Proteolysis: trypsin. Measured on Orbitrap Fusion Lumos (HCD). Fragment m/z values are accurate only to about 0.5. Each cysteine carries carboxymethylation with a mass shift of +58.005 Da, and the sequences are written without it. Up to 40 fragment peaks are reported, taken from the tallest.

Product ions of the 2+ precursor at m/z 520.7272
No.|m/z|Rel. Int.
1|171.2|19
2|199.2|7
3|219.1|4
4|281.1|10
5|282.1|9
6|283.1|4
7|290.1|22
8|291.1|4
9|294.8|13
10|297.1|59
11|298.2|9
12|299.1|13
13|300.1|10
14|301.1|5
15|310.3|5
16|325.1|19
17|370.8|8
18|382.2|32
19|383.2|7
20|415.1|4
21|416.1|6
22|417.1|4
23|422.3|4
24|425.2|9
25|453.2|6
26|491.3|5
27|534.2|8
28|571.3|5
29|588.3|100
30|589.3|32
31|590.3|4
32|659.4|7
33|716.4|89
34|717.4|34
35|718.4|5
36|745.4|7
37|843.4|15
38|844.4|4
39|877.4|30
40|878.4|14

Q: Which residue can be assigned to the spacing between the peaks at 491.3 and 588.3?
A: The residue matching the gap of 97.0 is proline (P), residue mass 97.1.

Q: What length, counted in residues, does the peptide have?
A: 9 residues in total.

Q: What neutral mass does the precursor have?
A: 1039.440 Da, the result of (m/z minus 1.00728) times 2.

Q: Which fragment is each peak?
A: 491.3 y4, 588.3 y5, 294.8 y5^2, 659.4 y6, 716.4 y7, 877.4 y8, 325.1 b2, 382.2 b3, 453.2 b4, 571.3 y5-NH3, 297.1 a2, 425.2 a4, 383.2 b3+i, 589.3 y5+i, 717.4 y7+i, 878.4 y8+i

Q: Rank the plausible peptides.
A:
1. YCGAPTSQR (0.99)